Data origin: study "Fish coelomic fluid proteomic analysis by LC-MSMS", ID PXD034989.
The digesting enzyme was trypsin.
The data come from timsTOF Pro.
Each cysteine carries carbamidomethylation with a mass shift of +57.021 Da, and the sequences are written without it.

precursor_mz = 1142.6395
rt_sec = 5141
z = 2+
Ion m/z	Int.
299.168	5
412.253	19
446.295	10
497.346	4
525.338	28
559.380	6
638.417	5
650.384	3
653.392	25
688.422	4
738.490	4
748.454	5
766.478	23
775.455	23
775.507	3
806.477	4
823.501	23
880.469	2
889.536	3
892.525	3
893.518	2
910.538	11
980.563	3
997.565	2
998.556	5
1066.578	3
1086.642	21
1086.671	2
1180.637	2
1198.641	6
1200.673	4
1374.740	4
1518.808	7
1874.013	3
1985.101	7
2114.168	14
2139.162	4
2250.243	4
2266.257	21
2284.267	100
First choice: AVQLLQLGSSSNPTISELSIVK
Est. probability: 99%
PTMs: none
Elemental formula: C100H174N26O34
Share of listed intensity explained: 84%
Bond coverage: 15 of 21
Fragment annotation: 446.295 y4, 559.380 y5, 688.422 y6, 775.455 y7, 1086.642 y10, 1200.673 y11, 1374.740 y13, 1518.808 y15, 880.469 y17++, 2114.168 y20, 299.168 b3, 412.253 b4, 525.338 b5, 653.392 b6, 766.478 b7, 823.501 b8, 910.538 b9, 997.565 b10, 1198.641 b12, 806.477 b8-NH3, 892.525 b9-H2O, 893.518 b9-NH3, 1066.578 b11-H2O, 1180.637 b12-H2O, 497.346 a5, 738.490 a7, 2284.267 precursor